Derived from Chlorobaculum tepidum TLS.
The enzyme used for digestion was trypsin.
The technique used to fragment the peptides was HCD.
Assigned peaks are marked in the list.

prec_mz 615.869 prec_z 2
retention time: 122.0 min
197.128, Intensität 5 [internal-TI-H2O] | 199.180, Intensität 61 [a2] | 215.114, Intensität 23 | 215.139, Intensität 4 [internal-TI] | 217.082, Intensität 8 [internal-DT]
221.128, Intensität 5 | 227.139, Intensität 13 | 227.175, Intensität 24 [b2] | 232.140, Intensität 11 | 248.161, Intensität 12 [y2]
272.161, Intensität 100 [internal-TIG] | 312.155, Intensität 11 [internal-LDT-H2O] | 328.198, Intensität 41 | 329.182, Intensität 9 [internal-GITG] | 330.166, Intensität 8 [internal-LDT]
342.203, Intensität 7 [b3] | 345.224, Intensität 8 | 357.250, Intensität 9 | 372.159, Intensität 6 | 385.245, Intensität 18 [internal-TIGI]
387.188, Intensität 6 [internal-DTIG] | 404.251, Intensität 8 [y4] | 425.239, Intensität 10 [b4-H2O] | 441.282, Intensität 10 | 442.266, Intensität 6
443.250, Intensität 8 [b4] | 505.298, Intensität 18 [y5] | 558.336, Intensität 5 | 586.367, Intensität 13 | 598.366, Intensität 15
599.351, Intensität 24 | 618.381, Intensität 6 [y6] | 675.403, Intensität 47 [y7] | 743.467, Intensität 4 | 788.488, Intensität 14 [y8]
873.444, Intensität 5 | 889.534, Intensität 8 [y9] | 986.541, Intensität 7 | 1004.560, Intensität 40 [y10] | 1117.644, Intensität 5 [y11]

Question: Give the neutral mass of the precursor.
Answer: 1229.723 Da. Working: subtract the proton mass 1.00728 from the m/z, then multiply by 2.

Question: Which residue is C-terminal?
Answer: K (lysine).

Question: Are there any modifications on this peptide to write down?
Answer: Modifications to report: none.

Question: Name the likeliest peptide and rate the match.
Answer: LLDTIGITGVTK (99%)

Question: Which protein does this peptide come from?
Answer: Glutamine synthetase (glnA, Q8KCK4), residues 183 to 194.